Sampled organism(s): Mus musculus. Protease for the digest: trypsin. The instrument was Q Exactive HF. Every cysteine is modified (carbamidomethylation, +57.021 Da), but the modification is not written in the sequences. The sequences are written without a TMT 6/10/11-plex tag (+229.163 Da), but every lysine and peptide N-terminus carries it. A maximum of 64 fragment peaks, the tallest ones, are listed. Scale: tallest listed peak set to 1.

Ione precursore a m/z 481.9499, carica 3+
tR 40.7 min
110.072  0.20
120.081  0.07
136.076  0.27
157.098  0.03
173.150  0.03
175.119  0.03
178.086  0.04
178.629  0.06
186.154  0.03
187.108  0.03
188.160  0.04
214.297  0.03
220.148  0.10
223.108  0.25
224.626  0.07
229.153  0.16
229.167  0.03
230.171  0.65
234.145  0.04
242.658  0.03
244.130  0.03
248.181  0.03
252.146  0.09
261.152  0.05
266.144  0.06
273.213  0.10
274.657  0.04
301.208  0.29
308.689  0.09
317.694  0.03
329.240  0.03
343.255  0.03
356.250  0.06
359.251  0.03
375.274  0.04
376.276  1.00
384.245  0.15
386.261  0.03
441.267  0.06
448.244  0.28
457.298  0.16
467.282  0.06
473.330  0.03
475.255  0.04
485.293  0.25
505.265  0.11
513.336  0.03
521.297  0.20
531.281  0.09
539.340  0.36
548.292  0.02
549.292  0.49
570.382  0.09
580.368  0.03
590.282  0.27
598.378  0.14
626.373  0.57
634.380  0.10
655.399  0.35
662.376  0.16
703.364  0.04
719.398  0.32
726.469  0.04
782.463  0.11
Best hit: AM(+15.99)TLGVSYK
Certainty: 0.99
Modifications: oxidation on M2
Molecular formula: C59[13C]8H112N12[15N]2O18S
Precursor error: +4.8 ppm
Intensity explained: 68%
Cleavages seen: 8 of 8
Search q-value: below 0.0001
Source protein: Titin (Ttn, A2ASS6)
Protein positions: 18162-18170
Precursor neutral mass: 1442.828 Da
Peaks accounted for:
- 376.28: y1
- 230.17: whole tag
- 626.37: y3
- 549.29: b3
- 539.34: y2
- 655.40: b5-CH4SO
- 719.40: b5
- 301.21: b1
- 448.24: b2
- 136.08: immonium Y
- 485.29: b3-CH4SO
- 521.30: a3
- 662.38: b4
- 384.25: b2-CH4SO
- 598.38: b4-CH4SO
- 782.46: y5
- 634.38: a4
- 273.21: a1
- 531.28: b3-H2O
- 187.11: internal VS
- 157.10: internal GV
- 359.25: y1-NH3
- 244.13: internal GVS